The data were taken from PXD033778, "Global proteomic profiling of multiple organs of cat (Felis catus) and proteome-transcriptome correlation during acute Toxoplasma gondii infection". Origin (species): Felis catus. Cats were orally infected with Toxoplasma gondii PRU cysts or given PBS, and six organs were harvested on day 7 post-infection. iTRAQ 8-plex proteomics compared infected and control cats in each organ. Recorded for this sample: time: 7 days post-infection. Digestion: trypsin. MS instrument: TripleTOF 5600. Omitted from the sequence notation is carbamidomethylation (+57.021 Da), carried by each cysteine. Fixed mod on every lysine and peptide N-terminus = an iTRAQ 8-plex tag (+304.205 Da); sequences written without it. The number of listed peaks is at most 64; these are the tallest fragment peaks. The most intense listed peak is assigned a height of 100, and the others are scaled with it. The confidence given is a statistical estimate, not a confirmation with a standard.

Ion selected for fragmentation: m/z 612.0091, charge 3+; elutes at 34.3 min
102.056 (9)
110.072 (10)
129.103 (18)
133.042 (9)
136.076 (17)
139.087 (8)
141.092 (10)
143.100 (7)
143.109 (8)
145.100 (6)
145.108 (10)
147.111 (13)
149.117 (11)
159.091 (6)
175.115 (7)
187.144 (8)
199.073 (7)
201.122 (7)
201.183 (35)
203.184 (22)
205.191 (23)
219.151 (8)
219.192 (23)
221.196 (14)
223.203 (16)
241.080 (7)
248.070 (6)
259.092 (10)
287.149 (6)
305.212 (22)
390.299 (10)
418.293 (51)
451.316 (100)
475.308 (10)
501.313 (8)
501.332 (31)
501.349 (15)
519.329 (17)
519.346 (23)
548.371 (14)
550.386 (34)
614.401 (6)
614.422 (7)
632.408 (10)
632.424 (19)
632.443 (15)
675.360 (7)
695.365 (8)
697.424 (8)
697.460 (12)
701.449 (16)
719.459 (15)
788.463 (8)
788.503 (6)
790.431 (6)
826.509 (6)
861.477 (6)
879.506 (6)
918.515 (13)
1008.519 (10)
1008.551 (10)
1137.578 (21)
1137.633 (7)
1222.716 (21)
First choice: LTLSCEEFVK - firm
Formula: C68[13C]14H136N18[15N]2O24S | Theoretical neutral mass: 1833.0167 Da | Backbone bonds with an ion: 9 of 9 | From protein: Metallo-beta-lactamase domain-containing protein (ETHE1, A0ABI7Z1N7) | Observed mass: 1833.005 Da
Peak identities: 102.056: Imm-E, 133.042: Imm-C(cam), 201.122: internal LS, 241.080: internal EE-H2O, 248.070: internal SC, 259.092: internal EE, 305.212: intact tag, 390.299: a1, 418.293: b1, 451.316: y1, 501.332: b2-H2O, 519.346: b2, 550.386: y2, 614.422: b3-H2O, 632.424: b3, 697.460: y3, 701.449: b4-H2O, 719.459: b4, 826.509: y4, 861.477: b5-H2O, 879.506: b5, 1008.519: b6, 1137.578: b7